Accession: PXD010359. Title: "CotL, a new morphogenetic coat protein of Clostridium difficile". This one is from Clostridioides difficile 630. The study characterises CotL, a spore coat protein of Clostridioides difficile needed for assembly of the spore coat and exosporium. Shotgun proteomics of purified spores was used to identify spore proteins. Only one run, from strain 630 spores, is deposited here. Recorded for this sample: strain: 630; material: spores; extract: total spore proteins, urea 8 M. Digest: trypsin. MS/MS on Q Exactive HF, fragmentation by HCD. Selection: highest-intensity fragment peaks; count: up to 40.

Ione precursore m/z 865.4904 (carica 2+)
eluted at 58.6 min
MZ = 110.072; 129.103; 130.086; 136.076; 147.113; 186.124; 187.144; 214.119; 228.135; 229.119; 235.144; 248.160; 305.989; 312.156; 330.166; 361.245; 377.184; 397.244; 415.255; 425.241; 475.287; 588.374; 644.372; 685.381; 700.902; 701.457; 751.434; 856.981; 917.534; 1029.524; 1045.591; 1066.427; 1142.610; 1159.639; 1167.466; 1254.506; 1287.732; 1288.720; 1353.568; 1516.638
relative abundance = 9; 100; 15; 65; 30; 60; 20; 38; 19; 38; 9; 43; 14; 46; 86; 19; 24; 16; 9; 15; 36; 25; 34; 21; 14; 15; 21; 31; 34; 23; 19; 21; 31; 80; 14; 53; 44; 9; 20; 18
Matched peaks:
- 147.113: y1 +K
- 248.160: y2 +T
- 361.245: y3 +L
- 475.287: y4 +N
- 588.374: y5 +L
- 701.457: y6 +I
- 917.534: y8 +SE
- 1045.591: y9 +Q
- 1159.639: y10 +N
- 1287.732: y11 +K
- 644.372: y11++
- 700.902: y12++ +I
- 751.434: y13++ +T
- 229.119: b2 +ID
- 330.166: b3 +T
- 685.381: b6 +IKN
- 1029.524: b9 +QSE
- 1142.610: b10 +I
- 129.103: y1-H2O
- 130.086: y1-NH3
- 312.156: b3-H2O
- 425.241: b4-H2O
- 856.981: parent-NH3++
- 228.135: internal-LN
Assignment: IDTIKNQSEILNLTK
Assignment confidence: almost certain, 99%
Modified residues: none
Chemical formula: C75H132N20O26
Theoretical neutral mass: 1728.9622 Da
Precursor error: +2.4 ppm
Backbone bonds with an ion: 12 of 14
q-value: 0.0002
From protein: ATP/GTP-binding protein (CD630_21540, Q185U1)
Residues: 129-143
Taxon: Clostridioides difficile
Order taken from the database: I1-D2, S8-E9